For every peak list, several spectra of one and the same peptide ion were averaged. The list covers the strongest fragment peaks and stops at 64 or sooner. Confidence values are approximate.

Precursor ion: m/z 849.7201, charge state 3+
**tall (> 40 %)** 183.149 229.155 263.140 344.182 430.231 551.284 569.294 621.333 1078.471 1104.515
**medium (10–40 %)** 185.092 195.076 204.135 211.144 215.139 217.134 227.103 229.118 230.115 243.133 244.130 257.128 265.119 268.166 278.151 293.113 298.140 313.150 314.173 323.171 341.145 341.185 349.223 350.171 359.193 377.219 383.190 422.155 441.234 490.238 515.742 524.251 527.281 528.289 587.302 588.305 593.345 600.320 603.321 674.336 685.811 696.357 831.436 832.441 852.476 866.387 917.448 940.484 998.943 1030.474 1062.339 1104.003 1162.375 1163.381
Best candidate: Q[Gln->pyro-Glu]TGAPLGMLHEHDVPDYASDPEGK
Posterior probability: 90%
Could also be: nothing close
PTMs: cyclisation to pyroglutamate on Q1
Calculated monoisotopic mass: 2546.1384 Da
Identified fragments:
- y2+, 204.14
- y4+, 430.23
- y8+, 866.39
- y10+, 1078.47
- y18++, 998.94
- y20++, 1104.00
- b4+, 341.15
- b6+, 551.28
- b13++, 685.81
- b2-H2O+, 195.08
- a2+, 185.09
- a4+, 313.15
- int TGA, 230.12
- int PLG, 268.17
- y20++ M+1, 1104.52

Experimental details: The sample comes from Escherichia coli. Precursors were fragmented using HCD.